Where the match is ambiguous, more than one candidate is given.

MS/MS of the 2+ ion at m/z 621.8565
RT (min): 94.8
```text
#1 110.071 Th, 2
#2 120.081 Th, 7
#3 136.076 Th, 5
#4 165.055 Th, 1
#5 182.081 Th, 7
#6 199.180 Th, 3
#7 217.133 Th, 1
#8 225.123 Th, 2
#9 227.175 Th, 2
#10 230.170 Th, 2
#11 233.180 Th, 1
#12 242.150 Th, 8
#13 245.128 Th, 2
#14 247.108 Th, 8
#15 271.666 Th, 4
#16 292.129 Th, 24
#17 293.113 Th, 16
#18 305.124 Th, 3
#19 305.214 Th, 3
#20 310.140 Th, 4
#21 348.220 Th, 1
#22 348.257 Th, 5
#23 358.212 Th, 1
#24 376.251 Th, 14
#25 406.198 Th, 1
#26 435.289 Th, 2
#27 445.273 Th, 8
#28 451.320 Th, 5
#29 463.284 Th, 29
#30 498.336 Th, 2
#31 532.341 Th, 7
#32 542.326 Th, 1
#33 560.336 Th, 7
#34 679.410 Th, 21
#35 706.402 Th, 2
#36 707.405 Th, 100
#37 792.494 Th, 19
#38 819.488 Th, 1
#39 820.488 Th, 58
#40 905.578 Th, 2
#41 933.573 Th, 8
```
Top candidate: [+304.2071]-ASPFLLQY
Estimated confidence: 0.99
Modifications: a TMTpro tag on the N-terminus
Monoisotopic mass: 1241.6981 Da
Precursor error: +0.3 ppm
Bonds covered: 7 of 7
Measured neutral mass: 1241.698 Da
Order not shown by the fragments: none
Assignments: 120.081 imm(F), 136.076 imm(Y), 182.081 y1, 199.180 LL-CO internal, 217.133 PF-CO internal, 227.175 LL internal, 242.150 LQ internal, 245.128 PF internal, 292.129 y2-H2O, 293.113 y2-NH3, 305.214 cleaved tag, 310.140 y2, 348.257 a1, 358.212 PFL internal, 376.251 b1, 406.198 y3-NH3, 435.289 a2, 445.273 b2-H2O, 463.284 b2, 532.341 a3, 542.326 b3-H2O, 560.336 b3, 679.410 a4, 707.405 b4, 792.494 a5, 820.488 b5, 905.578 a6, 933.573 b6

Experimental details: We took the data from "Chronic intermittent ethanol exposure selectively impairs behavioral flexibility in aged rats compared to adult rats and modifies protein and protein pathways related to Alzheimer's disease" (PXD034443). The sample comes from Rattus norvegicus. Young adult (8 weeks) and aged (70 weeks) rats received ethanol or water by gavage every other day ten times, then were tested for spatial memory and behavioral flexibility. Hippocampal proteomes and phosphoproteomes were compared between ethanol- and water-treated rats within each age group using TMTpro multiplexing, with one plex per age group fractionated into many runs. Protease for the digest: trypsin. MS/MS acquired on Q Exactive HF.